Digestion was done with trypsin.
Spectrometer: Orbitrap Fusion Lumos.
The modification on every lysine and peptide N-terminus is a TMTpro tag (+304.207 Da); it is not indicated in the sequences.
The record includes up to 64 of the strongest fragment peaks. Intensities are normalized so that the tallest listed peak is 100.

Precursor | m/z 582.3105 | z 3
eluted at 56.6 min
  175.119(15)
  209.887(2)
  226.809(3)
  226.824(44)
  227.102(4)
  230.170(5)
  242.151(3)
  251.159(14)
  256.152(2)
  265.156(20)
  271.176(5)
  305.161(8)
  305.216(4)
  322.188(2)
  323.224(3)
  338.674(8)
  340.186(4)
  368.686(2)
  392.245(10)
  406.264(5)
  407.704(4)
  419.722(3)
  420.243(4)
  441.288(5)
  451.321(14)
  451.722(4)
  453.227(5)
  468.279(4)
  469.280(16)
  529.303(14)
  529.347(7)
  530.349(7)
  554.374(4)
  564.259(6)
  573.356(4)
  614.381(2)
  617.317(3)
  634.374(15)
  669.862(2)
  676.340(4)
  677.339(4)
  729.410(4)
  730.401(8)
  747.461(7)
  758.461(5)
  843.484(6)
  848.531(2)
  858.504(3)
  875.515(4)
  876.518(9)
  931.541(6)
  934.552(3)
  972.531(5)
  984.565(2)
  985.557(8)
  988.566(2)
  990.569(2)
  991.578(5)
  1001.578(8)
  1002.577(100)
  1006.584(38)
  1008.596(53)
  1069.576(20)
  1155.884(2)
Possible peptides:
1. SHM(ox)PEILQWQR (99%)
Modifications: oxidation on M3
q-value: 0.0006
Observed mass: 1743.910 Da
Order not shown by the fragments: Q8-Q10
Identified fragments:
y(8)	1069.576
b(2)++	265.156
y(1)	175.119
b(2)	529.303
b(1)	392.245
y(5)	730.401
b(3)++	338.674
y(6)	843.484
y(7)	972.531
b(5)++	451.722
y(10)++	677.339
b(3)	676.340
cleaved tag	305.216
int(PEI)	340.186
y(4)	617.317
b(2)-H2O++	256.152